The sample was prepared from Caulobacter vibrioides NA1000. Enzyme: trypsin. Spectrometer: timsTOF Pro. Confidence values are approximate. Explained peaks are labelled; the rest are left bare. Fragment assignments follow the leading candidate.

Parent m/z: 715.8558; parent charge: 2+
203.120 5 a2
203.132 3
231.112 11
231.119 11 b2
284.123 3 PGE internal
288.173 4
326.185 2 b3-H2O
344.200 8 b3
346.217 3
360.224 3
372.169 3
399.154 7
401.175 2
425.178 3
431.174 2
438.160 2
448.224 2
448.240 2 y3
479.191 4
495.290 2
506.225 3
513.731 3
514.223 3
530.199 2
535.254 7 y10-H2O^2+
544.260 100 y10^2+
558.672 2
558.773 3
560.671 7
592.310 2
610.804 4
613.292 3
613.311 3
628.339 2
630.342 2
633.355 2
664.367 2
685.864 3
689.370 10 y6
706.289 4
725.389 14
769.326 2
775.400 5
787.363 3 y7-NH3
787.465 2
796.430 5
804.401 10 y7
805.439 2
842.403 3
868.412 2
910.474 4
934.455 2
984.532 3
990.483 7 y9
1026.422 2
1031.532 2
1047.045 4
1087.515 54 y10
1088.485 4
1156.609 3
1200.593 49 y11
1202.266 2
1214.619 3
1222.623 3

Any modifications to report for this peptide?
Yes, record carbamidomethylation on C12.

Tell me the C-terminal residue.
Arginine, R.

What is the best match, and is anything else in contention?
VMLPGEDGLAIC[Carbamidomethyl]R
Estimated probability: 98%
Runners-up: none found